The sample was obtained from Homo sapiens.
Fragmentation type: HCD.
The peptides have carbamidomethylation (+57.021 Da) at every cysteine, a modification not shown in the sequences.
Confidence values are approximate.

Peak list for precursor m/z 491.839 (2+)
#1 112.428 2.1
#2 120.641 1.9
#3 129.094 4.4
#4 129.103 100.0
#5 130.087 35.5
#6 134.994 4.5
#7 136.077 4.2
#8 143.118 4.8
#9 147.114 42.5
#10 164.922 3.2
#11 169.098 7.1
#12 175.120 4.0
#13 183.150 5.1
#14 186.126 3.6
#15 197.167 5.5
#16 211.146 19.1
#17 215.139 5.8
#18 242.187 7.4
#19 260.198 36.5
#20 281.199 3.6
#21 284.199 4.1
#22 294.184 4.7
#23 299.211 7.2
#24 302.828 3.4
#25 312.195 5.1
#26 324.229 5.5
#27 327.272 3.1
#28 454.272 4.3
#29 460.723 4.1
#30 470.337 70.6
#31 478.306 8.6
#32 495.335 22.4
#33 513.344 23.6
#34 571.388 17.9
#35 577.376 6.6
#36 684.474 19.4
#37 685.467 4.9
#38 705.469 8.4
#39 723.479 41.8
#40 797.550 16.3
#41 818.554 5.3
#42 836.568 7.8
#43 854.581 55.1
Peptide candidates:
1. KGLLTPIIK [99%]
Molecular formula: C47H87N11O11
Calculated monoisotopic mass: 981.6587 Da
Share of listed intensity explained: 89%
Cleavages seen: 7 of 8
Protein match: Pyruvate dehydrogenase protein X component, mitochondrial (PDHX, O00330)
Organism: Homo sapiens
Neutral mass: 981.663 Da
Stretches of unproven order: P6-I7
Identified fragments: 147.11 -> y1+, 260.20 -> y2+, 470.34 -> y4+, 571.39 -> y5+, 684.47 -> y6+, 797.55 -> y7+, 854.58 -> y8+, 186.13 -> b2+, 299.21 -> b3+, 513.34 -> b5+, 723.48 -> b7+, 836.57 -> b8+, 129.10 -> y1-H2O+, 130.09 -> y1-NH3+, 242.19 -> y2-H2O+, 169.10 -> b2-NH3+, 281.20 -> b3-H2O+, 495.34 -> b5-H2O+, 705.47 -> b7-H2O+, 818.55 -> b8-H2O+, 183.15 -> int(PI-CO), 211.15 -> int(PI), 215.14 -> int(LT), 284.20 -> int(GLL), 294.18 -> int(LTP-H2O), 312.20 -> int(LTP), 324.23 -> int(PII)